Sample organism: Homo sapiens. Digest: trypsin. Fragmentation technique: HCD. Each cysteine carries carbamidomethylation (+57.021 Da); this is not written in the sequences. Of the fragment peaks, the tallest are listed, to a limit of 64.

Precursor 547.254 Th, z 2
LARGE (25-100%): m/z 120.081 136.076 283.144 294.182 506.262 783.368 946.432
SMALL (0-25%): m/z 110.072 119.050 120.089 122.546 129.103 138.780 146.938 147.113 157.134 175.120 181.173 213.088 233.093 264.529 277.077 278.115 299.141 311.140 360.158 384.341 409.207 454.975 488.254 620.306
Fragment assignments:
ion	m/z
imm. F	120.081
y1-18	129.103
imm. Y	136.076
y1	147.113
int. PN(+0.98)	213.088
int. YN	278.115
a2	283.144
y2	294.182
b2	311.140
int. PN(+0.98)F	360.158
y3	409.207
y4-18	488.254
y4	506.262
y5	620.306
y6	783.368
y7	946.432
Peptide: FYYNPN(+0.98)FK (99%)
Molecular formula: C55H68N10O14
Theoretical neutral mass: 1092.4916 Da
Intensity explained: 93%
Cleavages seen: 7 of 7